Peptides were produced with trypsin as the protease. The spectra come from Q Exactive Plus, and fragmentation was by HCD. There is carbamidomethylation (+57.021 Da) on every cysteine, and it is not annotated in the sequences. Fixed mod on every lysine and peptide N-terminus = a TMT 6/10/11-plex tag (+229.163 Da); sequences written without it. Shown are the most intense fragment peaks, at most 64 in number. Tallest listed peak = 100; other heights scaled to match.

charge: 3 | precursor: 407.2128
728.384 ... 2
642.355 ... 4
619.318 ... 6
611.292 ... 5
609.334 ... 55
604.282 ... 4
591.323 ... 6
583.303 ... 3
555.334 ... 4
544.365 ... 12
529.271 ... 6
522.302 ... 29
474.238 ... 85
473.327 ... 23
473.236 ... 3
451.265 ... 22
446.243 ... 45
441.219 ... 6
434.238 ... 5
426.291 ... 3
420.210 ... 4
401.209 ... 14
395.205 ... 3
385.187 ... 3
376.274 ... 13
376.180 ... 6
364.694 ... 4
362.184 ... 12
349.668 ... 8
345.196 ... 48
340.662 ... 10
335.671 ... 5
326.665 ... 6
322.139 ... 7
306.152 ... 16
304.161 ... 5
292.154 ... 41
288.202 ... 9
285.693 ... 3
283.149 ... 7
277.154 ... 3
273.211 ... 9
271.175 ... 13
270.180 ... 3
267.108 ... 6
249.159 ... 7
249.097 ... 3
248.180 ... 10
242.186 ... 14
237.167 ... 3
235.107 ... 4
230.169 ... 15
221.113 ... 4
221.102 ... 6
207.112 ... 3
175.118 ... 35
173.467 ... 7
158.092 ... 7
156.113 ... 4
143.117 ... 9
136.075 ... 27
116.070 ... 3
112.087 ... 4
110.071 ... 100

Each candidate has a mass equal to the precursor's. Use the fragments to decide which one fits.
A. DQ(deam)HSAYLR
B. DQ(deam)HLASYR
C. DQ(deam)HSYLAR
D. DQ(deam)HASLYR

(A)

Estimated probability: 0.99
Annotated peaks:
175.118  y1
288.202  y2
451.265  y3
522.302  y4
609.334  y5
345.196  b1
474.238  b2
611.292  b3
306.152  b3++
349.668  b4++
385.187  b5++
158.092  y1-NH3
271.175  y2-NH3
434.238  y3-NH3
591.323  y5-H2O
728.384  y6-H2O
364.694  y6-H2O++
340.662  b4-H2O++
376.180  b5-H2O++
446.243  a2
583.303  a3
401.209  p-H2O+++
207.112  int. AY-CO
235.107  int. AY
249.159  int. YL-CO
267.108  int. Q(deam)H
277.154  int. YL
322.139  int. SAY
110.071  immonium H
112.087  immonium R-NH3
136.075  immonium Y
230.169  tag ion